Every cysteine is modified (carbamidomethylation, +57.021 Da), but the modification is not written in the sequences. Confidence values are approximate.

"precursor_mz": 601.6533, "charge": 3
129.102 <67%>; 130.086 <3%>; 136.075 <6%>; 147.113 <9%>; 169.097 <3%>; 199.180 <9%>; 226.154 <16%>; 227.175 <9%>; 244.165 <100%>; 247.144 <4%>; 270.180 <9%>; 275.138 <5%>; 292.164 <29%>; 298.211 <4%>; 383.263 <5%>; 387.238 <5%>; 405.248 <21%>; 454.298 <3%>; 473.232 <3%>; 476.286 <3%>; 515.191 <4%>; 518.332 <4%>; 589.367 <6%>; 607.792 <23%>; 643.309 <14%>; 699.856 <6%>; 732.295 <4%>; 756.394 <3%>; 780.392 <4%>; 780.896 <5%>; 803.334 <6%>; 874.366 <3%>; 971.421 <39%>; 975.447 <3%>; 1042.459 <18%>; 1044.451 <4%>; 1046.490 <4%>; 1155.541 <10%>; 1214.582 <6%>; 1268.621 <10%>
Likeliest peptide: YKIIAPAACDKVGGDPK - confident
Modified residues: only the fixed ones; Molecular formula: C80H131N21O24S; Precursor mass error: -0.9 ppm; Matched intensity: 76%; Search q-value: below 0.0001; Precursor neutral mass: 1801.938 Da; Stretches of unproven order: Y1-K2, P6-A7, C9-V12, G13-D15
Ion assignments:
129.102 y1-H2O
130.086 y1-NH3
136.075 Imm-Y
147.113 y1
169.097 internal AP
199.180 internal II-CO
226.154 y2-H2O
227.175 internal II
244.165 y2
275.138 b2-NH3
292.164 b2
298.211 internal IIA
387.238 b3-H2O
405.248 b3
473.232 y5
515.191 internal PAACD
518.332 b4
589.367 b5
607.792 y12^2
643.309 y13^2
699.856 y14^2
756.394 y15^2
780.392 b15^2
780.896 b15^2 isotope
975.447 y9
1046.490 y10
1214.582 y12

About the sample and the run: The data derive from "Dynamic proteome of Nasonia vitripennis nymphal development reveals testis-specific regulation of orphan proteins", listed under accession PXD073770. Material from Nasonia vitripennis was analysed. Protease: trypsin. The measurements were made on Q Exactive HF.